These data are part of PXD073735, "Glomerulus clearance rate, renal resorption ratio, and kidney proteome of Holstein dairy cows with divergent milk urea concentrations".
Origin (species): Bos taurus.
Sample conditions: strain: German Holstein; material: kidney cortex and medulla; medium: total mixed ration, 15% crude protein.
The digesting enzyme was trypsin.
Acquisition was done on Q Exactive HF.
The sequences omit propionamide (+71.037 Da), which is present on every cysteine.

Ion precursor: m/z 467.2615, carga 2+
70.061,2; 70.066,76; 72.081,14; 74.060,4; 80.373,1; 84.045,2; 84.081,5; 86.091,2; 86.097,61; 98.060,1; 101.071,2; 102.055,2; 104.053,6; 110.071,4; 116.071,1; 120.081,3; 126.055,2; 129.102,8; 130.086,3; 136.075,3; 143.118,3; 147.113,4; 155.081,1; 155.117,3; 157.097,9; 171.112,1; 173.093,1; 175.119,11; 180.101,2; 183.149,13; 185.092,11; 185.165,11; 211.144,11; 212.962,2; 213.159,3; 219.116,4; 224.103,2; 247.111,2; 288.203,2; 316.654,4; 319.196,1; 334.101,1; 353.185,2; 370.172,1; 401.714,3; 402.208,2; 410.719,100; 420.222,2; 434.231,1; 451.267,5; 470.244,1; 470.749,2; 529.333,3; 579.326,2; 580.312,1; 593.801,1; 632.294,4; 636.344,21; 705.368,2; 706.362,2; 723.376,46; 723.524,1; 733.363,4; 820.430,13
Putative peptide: LPSGQYLR (prob. 0.99)
Mods: none; Elemental formula: C42H68N12O12; Calculated mass: 932.5080 Da; Explained intensity: 76%; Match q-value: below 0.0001; Protein: leucine--tRNA ligase (LARS2, E1B768); Organism: Bos taurus
Assigned peaks: 175.119 = y1, 288.203 = y2, 451.267 = y3, 579.326 = y4, 636.344 = y5, 723.376 = y6, 820.430 = y7, 410.719 = y7 2+, 211.144 = b2, 705.368 = y6-H2O, 353.185 = y6-H2O 2+, 401.714 = y7-H2O 2+, 402.208 = y7-NH3 2+, 183.149 = a2, 157.097 = internal-PS-CO, 185.092 = internal-PS, 370.172 = internal-PSGQ, 70.066 = P immonium, 84.045 = Q-NH3 immonium, 86.097 = L/I immonium, 101.071 = Q immonium, 136.075 = Y immonium